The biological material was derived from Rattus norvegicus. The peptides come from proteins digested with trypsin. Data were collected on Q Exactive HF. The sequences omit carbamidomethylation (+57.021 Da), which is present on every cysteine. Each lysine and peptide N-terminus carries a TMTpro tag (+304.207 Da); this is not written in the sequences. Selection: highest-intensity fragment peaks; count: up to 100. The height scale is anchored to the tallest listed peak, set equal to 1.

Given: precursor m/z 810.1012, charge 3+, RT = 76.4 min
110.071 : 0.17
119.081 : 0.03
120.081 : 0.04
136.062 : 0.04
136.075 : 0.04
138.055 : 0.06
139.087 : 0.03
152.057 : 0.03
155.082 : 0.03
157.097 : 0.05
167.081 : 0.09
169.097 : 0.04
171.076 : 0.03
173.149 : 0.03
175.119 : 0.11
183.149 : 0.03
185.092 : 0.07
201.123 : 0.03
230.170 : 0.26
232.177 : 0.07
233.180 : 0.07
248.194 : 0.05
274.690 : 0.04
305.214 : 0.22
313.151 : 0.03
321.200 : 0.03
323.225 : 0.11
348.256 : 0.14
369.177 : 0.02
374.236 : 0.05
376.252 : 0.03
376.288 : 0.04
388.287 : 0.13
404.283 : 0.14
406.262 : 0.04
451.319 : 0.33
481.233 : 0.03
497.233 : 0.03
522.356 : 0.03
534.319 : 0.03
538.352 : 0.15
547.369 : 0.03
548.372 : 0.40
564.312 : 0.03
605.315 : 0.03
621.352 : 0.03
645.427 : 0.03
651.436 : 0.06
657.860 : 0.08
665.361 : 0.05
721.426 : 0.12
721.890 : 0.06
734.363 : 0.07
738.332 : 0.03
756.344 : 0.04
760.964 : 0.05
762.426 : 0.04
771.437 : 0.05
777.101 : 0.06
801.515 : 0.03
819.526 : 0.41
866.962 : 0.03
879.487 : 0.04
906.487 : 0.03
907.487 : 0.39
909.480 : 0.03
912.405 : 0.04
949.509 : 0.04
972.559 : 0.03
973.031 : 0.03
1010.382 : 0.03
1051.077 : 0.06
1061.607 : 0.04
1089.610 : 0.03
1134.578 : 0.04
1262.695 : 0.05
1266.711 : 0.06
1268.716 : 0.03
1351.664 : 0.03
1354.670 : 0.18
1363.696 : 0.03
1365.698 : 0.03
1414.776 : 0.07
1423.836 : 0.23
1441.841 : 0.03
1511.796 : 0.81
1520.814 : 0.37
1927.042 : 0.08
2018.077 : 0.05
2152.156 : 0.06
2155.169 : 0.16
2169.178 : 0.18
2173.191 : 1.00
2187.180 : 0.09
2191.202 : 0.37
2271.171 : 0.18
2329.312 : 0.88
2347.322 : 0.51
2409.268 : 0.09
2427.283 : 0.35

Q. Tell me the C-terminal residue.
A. K, that is, lysine.

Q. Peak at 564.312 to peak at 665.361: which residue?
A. Gap 101.049: threonine (T), residue mass 101.048.

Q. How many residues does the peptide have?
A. Residue count: 16.

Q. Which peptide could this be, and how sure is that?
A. VCTLEPGPRQS[+79.9663]PALSK (prob. 99%)

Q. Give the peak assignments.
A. 305.214 is cleaved tag | 376.288 is a1 | 404.283 is b1 | 451.319 is y1 | 538.352 is y2 | 564.312 is b2 | 651.436 is y3 | 657.860 is b9^2 | 665.361 is b3 | 721.890 is b10^2 | 801.515 is y5-H2O | 819.526 is y5 | 879.487 is a5 | 907.487 is b5 | 1423.836 is y11-H3PO4 | 1511.796 is b11-H3PO4 | 1927.042 is y15-H3PO4

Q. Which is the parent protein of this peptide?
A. FERM, ARHGEF and pleckstrin domain-containing protein 1 (Farp1, F1LYQ8), residues 417 to 432.

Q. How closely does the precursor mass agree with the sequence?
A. Expected m/z 810.1020; deviation -1.0 ppm.